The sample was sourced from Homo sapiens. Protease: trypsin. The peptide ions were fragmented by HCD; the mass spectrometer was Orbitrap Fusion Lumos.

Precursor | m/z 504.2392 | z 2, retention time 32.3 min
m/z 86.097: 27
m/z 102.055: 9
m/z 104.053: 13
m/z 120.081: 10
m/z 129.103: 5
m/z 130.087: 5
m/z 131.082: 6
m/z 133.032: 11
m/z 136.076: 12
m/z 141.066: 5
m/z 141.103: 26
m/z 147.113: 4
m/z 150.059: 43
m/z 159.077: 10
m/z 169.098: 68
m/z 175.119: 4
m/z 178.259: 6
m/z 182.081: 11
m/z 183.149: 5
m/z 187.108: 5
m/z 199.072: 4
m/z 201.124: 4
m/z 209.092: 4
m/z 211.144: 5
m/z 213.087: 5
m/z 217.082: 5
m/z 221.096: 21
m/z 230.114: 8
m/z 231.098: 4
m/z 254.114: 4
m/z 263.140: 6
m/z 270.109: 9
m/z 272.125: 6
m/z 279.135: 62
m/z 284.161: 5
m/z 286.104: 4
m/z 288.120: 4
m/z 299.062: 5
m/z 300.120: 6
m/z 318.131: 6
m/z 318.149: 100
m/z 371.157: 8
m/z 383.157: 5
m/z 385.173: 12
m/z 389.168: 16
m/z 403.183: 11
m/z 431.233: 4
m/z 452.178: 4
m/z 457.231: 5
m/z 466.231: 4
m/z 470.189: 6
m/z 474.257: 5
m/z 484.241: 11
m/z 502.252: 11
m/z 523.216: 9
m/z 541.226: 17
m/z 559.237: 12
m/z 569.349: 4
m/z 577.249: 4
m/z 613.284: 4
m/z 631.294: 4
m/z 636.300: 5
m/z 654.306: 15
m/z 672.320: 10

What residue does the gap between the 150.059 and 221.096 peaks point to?
A difference of 71.037 is observed; it matches alanine (A), residue mass 71.037.

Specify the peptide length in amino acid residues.
A total of 10 residues.

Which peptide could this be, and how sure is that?
ASETSTIPAM (99%)

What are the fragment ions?
86.10 imm L/I | 102.06 imm E | 104.05 imm M | 131.08 a2 | 141.07 b2-18 | 150.06 y1 | 159.08 b2 | 221.10 y2 | 270.11 b3-18 | 288.12 b3 | 300.12 int(SET-18) | 318.13 int(SET) | 318.15 y3 | 371.16 b4-18 | 389.17 b4 | 431.23 y4 | 559.24 b6-18 | 577.25 b6 | 672.32 b7-18

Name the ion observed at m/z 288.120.
m/z 288.120: b3, the first 3 residues (ASE), charge 1+.

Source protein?
Acyl-CoA dehydrogenase family member 10 (ACAD10, Q6JQN1), residues 431 to 440.